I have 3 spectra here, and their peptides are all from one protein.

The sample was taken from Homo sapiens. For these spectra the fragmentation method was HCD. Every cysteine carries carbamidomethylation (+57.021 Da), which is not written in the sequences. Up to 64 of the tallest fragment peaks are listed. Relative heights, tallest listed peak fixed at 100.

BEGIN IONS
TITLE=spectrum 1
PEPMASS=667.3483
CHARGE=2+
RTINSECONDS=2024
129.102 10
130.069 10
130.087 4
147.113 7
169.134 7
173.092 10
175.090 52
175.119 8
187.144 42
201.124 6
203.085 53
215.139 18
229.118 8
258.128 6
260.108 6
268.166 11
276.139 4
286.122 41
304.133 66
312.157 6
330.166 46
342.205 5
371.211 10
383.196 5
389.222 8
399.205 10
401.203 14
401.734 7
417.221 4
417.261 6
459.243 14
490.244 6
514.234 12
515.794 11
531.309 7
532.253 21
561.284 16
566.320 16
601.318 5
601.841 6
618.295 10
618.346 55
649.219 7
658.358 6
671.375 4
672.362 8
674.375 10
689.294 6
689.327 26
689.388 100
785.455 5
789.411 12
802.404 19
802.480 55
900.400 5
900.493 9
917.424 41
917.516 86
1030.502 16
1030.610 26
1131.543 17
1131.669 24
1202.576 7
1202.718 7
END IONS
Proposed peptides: {"MATLDIASNNRK": 0.99}
Fragment ions:
129.102 y1-H2O
130.087 y1-NH3
147.113 y1
175.090 a2
203.085 b2
276.139 a3
286.122 b3-H2O
304.133 b3
342.205 int. LDI
399.205 b4-H2O
401.734 y7²⁺
417.221 b4
417.261 y3
459.243 y8²⁺
514.234 b5-H2O
515.794 y9²⁺
531.309 y4
532.253 b5
566.320 y10²⁺
601.318 y5-NH3
601.841 y11²⁺
618.346 y5
658.358 parent-H2O²⁺
671.375 y6-H2O
672.362 y6-NH3
689.388 y6
900.400 b9-NH3
917.424 b9

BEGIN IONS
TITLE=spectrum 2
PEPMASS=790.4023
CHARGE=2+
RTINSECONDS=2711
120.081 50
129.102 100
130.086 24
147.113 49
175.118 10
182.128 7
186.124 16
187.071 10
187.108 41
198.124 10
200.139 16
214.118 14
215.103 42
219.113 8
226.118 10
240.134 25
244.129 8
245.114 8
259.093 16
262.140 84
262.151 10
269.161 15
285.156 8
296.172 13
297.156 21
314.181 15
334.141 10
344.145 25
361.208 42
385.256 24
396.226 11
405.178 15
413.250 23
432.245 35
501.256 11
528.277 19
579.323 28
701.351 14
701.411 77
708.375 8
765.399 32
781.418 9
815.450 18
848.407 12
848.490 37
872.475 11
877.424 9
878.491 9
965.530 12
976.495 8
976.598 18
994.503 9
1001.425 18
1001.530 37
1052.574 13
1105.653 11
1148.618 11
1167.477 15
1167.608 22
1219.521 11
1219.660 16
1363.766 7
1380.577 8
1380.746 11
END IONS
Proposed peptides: {"KANVDSSIGEFAVDK": 0.99}
Fragment ions:
120.081 Imm-F
129.102 y1-H2O
130.086 y1-NH3
147.113 y1
182.128 b2-H2O
200.139 b2
244.129 y2-H2O
245.114 y2-NH3
262.140 y2
285.156 int. ANV
296.172 b3-H2O
297.156 b3-NH3
314.181 b3
334.141 int. GEF
361.208 y3
385.256 a4
396.226 b4-NH3
405.178 int. GEFA
413.250 b4
432.245 y4
528.277 b5

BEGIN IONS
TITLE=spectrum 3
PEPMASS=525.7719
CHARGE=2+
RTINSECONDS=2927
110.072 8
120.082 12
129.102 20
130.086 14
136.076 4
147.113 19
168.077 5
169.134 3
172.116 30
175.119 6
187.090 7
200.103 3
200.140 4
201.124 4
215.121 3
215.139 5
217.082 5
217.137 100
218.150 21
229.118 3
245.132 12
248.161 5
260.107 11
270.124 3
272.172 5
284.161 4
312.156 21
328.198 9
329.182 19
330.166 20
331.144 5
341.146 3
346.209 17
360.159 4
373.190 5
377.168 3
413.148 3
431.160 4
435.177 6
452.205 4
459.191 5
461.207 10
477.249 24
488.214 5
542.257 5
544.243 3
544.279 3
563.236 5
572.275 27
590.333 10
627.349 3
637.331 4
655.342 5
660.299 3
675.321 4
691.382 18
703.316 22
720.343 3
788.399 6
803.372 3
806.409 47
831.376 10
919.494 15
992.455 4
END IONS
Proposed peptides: {"MLDTLMQAK": 0.99}
Fragment ions:
129.102 y1-H2O
130.086 y1-NH3
147.113 y1
200.103 int. QA
200.140 y2-H2O
201.124 y2-NH3
215.139 int. TL
217.082 int. DT
217.137 a2
218.150 y2
229.118 int. LD
245.132 b2
260.107 int. MQ
312.156 int. LDT-H2O
328.198 y3-H2O
329.182 y3-NH3
330.166 int. LDT
331.144 int. MQA
346.209 y3
360.159 b3
373.190 int. LMQ
461.207 b4
477.249 y4
590.333 y5
691.382 y6
788.399 y7-H2O
806.409 y7
919.494 y8

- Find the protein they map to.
  Steroid 17-alpha-hydroxylase/17,20 lyase (CYP17A1, P05093).

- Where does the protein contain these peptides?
  MATLDIASNNRK (99-110), MLDTLMQAK (262-270), KANVDSSIGEFAVDK (374-388).

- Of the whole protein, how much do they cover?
  Coverage = 36/508 residues = 7%.